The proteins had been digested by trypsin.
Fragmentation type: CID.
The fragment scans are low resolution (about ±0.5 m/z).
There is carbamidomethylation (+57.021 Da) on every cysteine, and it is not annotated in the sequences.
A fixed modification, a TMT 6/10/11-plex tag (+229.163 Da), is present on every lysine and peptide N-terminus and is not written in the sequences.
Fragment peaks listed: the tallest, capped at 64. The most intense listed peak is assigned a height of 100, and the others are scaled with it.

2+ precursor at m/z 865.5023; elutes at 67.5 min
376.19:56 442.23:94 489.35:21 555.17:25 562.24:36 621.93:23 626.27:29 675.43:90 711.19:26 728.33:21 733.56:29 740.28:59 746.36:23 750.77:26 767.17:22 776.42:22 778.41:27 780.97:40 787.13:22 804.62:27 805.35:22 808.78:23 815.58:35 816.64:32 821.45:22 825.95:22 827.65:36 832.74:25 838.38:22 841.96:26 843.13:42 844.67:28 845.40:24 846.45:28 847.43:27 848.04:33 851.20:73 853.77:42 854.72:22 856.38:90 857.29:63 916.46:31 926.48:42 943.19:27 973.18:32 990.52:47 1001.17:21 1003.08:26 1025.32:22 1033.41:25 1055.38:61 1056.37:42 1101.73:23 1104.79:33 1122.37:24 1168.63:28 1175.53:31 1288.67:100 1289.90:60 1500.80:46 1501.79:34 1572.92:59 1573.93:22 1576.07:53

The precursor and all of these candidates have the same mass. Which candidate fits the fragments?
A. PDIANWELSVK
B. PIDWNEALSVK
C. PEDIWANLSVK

Choice A, PDIANWELSVK. For the b and y ions, the match counts are 15 for A, 8 for B and 5 for C.

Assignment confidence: 99%
Ion assignments: {"376.19": "y(1)", "442.23": "b(2)", "555.17": "b(3)", "562.24": "y(3)", "626.27": "b(4)", "675.43": "y(4)", "740.28": "b(5)", "856.38": "p-18(2+)", "926.48": "b(6)", "990.52": "y(6)", "1055.38": "b(7)", "1056.37": "b(7) M+1", "1168.63": "b(8)", "1175.53": "y(8)", "1288.67": "y(9)"}